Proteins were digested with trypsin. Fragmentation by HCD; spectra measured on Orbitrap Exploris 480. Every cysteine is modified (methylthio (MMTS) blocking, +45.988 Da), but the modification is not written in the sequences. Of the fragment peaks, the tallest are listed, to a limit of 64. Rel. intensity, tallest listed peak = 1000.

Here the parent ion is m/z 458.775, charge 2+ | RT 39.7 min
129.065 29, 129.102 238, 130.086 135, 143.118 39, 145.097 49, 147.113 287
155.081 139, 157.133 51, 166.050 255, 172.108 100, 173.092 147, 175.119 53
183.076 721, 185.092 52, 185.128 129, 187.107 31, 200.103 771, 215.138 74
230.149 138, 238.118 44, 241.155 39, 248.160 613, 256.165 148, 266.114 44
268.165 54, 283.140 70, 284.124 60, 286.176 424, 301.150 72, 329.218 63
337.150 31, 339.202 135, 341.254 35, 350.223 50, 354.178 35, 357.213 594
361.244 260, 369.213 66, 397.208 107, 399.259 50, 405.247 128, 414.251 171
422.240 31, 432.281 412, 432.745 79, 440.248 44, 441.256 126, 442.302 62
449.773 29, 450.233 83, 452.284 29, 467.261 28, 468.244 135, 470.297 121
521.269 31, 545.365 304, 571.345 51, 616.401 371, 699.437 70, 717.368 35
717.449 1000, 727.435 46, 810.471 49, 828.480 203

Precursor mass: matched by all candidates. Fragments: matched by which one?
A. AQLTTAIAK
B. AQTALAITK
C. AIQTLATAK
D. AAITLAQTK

Select B (AQTALAITK). The matched b and y ions number 3 for A, 9 for B, 2 for C and 5 for D.

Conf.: high, 99%
Fragment assignments:
- y(1)-H2O, 129.10
- y(1)-NH3, 130.09
- internal TA-CO, 145.10
- y(1), 147.11
- internal TA-H2O, 155.08
- internal AL-CO, 157.13
- a(2), 172.11
- internal TA, 173.09
- b(2)-NH3, 183.08
- internal AL, 185.13
- b(2), 200.10
- internal IT, 215.14
- y(2)-H2O, 230.15
- y(2), 248.16
- internal ALA, 256.17
- internal TAL-H2O, 268.17
- b(3)-H2O, 283.14
- b(3)-NH3, 284.12
- internal TAL, 286.18
- b(3), 301.15
- y(7)-H2O^2+, 350.22
- b(4)-H2O, 354.18
- internal TALA, 357.21
- y(3), 361.24
- internal LAIT, 399.26
- y(8)-H2O^2+, 414.25
- y(4), 432.28
- prec-H2O^2+, 449.77
- b(5)-H2O, 467.26
- b(5)-NH3, 468.24
- y(5), 545.37
- y(6), 616.40
- y(7)-H2O, 699.44
- y(7), 717.45
- y(8)-NH3, 828.48